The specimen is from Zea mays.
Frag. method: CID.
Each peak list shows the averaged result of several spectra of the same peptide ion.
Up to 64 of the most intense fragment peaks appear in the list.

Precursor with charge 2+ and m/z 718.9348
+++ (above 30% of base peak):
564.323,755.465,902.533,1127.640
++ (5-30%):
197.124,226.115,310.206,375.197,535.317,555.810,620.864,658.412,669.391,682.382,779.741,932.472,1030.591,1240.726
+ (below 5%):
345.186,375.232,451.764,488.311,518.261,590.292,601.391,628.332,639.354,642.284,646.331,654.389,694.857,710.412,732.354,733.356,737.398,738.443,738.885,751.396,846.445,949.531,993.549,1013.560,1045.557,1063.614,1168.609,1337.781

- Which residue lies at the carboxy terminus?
  Arginine, i.e. R.

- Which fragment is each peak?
  b2 (197.124) | PQ internal (226.115) | b3 (310.206) | y3 (375.232) | y8^2+ (451.764) | y4 (488.311) | b5 (535.317) | y10-NH3^2+ (555.810) | y10^2+ (564.323) | y5 (601.391) | y11^2+ (620.864) | a6 (654.389) | y6 (658.412) | y12^2+ (669.391) | b6 (682.382) | parent-NH3^2+ (710.412) | y7-NH3 (738.443) | y7 (755.465) | y8 (902.533) | b9 (949.531) | y9-NH3 (1013.560) | y9 (1030.591) | y10 (1127.640) | y11 (1240.726) | y12 (1337.781)

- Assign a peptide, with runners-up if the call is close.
  VPIPQFPGLLLSR (99%)

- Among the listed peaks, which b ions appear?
  b2, b3, b5, b6 and b9.